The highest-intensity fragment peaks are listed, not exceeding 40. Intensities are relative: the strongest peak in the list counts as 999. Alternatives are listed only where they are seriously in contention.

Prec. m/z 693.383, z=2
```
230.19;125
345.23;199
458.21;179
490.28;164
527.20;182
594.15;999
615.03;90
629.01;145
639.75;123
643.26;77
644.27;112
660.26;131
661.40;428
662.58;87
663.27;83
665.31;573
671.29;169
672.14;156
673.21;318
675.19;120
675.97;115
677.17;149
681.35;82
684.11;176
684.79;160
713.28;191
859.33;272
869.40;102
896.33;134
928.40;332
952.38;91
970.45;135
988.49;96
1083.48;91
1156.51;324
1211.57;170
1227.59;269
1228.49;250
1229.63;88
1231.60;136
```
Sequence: [+229.1629]-PAEGEGVTLQR
Match probability: 0.99
Modifications: a TMT 6/10/11-plex tag on the N-terminus; Formula: C56[13C]4H101N16[15N]O20; Intensity explained: 23%; Observed mass: 1384.751 Da; Residues whose order the peaks leave open: P1-A2, G4-E5, G6-V7
Fragment ions: {"527.20": "b3", "673.21": "y6", "684.11": "precursor-H2O++", "713.28": "b5", "859.33": "y8", "869.40": "b7", "952.38": "b8-H2O", "970.45": "b8", "988.49": "y9", "1083.48": "b9", "1211.57": "b10"}

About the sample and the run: Origin (species): Sus scrofa domesticus. Recorded for this sample: material: lung tissue; tmt mix: control and hydrogen sulfide inhalation lung samples; fraction: fraction 4. Protein cleavage by trypsin. MS/MS on Orbitrap Fusion Lumos, fragmentation by CID. Fragment masses are of low resolution, good to about 0.5 m/z.